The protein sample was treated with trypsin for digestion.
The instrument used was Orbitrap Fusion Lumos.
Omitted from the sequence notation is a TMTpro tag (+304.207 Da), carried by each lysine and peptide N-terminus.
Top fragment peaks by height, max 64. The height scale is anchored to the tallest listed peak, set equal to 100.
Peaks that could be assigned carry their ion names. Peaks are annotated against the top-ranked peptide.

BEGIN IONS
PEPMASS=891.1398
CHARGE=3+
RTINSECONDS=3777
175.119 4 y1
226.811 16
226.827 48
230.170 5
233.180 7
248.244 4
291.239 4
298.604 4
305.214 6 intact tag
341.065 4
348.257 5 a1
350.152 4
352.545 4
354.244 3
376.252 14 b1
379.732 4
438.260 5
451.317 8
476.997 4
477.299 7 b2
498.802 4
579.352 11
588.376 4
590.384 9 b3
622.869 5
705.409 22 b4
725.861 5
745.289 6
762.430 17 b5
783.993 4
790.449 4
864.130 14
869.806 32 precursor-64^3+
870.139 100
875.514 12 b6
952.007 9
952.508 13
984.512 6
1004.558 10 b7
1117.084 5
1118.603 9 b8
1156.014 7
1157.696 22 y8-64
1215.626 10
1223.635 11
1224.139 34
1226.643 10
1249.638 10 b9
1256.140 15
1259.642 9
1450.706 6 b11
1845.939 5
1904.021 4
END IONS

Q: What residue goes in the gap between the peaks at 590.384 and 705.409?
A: The gap is 115.025, which matches aspartate (D), residue mass 115.027.

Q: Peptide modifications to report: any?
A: Yes, it bears oxidation on M14.

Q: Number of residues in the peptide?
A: The peptide has 19 residues.

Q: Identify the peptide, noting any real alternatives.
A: ATIDGLENMNSPEM(+15.99)VAAKR, 0.98

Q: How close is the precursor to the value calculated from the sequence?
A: Calc. m/z 891.1395, error +0.4 ppm.